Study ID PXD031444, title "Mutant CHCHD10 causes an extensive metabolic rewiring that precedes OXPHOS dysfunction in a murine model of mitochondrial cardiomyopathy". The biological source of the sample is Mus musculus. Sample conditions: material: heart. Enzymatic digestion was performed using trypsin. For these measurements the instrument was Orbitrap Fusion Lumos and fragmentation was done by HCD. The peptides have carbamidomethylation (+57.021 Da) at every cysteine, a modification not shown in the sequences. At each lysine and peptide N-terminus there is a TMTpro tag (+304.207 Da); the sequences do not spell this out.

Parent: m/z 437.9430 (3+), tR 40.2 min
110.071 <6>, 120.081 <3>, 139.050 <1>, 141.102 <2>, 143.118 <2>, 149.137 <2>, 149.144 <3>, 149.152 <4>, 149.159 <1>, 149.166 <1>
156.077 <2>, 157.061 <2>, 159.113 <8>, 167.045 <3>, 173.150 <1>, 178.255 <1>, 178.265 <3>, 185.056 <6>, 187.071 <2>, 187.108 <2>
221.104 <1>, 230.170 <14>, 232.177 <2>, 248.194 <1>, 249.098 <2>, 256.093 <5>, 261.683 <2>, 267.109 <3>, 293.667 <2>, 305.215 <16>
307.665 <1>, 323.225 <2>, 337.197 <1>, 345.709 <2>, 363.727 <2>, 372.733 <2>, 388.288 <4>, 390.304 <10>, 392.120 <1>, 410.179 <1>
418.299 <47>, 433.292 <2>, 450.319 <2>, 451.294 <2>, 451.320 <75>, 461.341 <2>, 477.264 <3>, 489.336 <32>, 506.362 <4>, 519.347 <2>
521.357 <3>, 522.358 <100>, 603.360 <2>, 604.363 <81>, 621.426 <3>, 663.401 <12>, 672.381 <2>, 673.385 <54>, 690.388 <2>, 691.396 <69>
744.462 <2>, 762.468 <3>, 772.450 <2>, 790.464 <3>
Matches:
* LADSVAK, 0.75
* IADSVAK, 0.20
The I/L forms fit the peaks equally well.
Precursor neutral mass: 1310.807 Da
What each peak is (first sequence): 159.113: int(SV-28) | 187.071: int(AD) | 187.108: int(SV) | 261.683: y2^2 | 305.215: intact tag | 390.304: a1 | 418.299: b1 | 451.320: y1 | 461.341: a2 | 489.336: b2 | 522.358: y2 | 604.363: b3 | 621.426: y3 | 663.401: a4 | 673.385: b4-18 | 691.396: b4 | 762.468: a5 | 772.450: b5-18 | 790.464: b5